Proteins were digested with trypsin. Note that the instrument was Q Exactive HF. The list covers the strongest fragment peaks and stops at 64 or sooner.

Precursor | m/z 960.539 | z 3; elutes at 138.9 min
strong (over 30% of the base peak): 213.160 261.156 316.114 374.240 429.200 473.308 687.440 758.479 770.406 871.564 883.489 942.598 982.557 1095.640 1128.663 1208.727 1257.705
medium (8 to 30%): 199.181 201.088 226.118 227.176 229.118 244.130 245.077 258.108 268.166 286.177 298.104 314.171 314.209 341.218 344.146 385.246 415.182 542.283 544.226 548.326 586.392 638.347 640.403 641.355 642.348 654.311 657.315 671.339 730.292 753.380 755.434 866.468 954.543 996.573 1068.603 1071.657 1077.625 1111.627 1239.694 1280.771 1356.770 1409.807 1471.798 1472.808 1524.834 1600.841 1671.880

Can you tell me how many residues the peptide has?
27 residues.

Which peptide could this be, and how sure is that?
VIQDGKELVIIAEDVEGEALATLVLNK (prob. 99%)

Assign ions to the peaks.
m/z 199.181: internal-II-CO
m/z 201.088: internal-AE
m/z 213.160: b(2)
m/z 227.176: internal-II
m/z 229.118: internal-VE
m/z 244.130: y(2)-NH3
m/z 245.077: internal-ED
m/z 258.108: internal-GEA
m/z 261.156: y(2)
m/z 268.166: internal-LAT-H2O
m/z 286.177: internal-LAT
m/z 298.104: internal-AED-H2O
m/z 314.171: internal-IAE
m/z 314.209: internal-TLV
m/z 316.114: internal-AED
m/z 341.218: b(3)
m/z 344.146: internal-EDV
m/z 374.240: y(3)
m/z 385.246: internal-ATLV
m/z 415.182: internal-AEDV
m/z 429.200: internal-IAED
m/z 473.308: y(4)
m/z 548.326: b(10)^2
m/z 586.392: y(5)
m/z 641.355: b(6)
m/z 687.440: y(6)
m/z 753.380: b(7)-NH3
m/z 758.479: y(7)
m/z 770.406: b(7)
m/z 866.468: b(8)-NH3
m/z 871.564: y(8)
m/z 883.489: b(8)
m/z 942.598: y(9)
m/z 954.543: prec-H2O^3
m/z 982.557: b(9)
m/z 1077.625: b(10)-H2O
m/z 1095.640: b(10)
m/z 1111.627: y(11)-NH3
m/z 1128.663: y(11)
m/z 1208.727: b(11)
m/z 1239.694: y(12)-H2O
m/z 1257.705: y(12)
m/z 1356.770: y(13)
m/z 1471.798: y(14)
m/z 1472.808: y(14) 13C
m/z 1600.841: y(15)
m/z 1671.880: y(16)

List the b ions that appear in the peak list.
b2, b3, b6, b7, b8, b9, b10 and b11.

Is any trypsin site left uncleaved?
1 in total, after K6.

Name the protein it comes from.
Chaperonin GroEL (groL1, A0A4Y4B5C9, Microbacterium maritypicum), residues 238 to 264; number of other genes with the same peptide: 1.

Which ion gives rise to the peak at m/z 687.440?
For m/z 687.440, the assignment is y(6): the last 6 residues (TLVLNK), charge 1+.